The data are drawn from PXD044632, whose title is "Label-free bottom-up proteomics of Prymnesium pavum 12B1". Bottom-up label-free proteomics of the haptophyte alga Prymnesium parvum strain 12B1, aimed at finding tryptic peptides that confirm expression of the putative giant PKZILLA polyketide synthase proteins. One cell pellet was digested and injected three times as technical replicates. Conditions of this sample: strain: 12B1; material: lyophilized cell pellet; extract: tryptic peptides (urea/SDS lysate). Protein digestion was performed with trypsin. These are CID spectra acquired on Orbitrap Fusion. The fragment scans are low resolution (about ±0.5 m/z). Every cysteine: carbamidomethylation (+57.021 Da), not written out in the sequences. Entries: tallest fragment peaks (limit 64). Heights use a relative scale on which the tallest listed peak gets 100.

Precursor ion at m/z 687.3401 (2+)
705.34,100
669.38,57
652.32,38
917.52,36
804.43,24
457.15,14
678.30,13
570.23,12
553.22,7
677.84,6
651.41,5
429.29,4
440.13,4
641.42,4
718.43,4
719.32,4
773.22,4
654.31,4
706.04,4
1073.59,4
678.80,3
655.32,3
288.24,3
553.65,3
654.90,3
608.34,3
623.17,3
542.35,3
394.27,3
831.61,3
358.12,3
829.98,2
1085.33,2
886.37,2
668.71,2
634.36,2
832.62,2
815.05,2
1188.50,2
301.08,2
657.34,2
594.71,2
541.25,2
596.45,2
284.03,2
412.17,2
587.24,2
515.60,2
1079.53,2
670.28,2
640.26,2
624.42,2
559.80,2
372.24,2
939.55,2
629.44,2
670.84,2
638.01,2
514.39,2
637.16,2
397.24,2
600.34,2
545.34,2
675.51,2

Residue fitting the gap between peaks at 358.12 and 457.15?
Spacing 99.03 -> valine (V), residue mass 99.07.

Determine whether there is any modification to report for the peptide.
Nope.

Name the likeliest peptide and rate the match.
NADGVLVPGGFGDR 0.99

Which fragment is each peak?
358.12 b4
429.29 a5
440.13 b5-NH3
457.15 b5
542.35 a6
553.22 b6-NH3
570.23 b6
608.34 y6
641.42 a7
651.41 b7-H2O
652.32 b7-NH3
669.38 b7
670.28 b7 iso1
678.30 parent-H2O²⁺
705.34 y7
804.43 y8
917.52 y9
1073.59 y11

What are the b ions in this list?
b4, b5, b6 and b7.

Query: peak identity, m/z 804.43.
m/z 804.43, ion y8, the last 8 residues (VPGGFGDR), charge 1+.

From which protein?
CTP synthase (AB1Y20_015170, A0AB34JXR5), residues 493 to 506.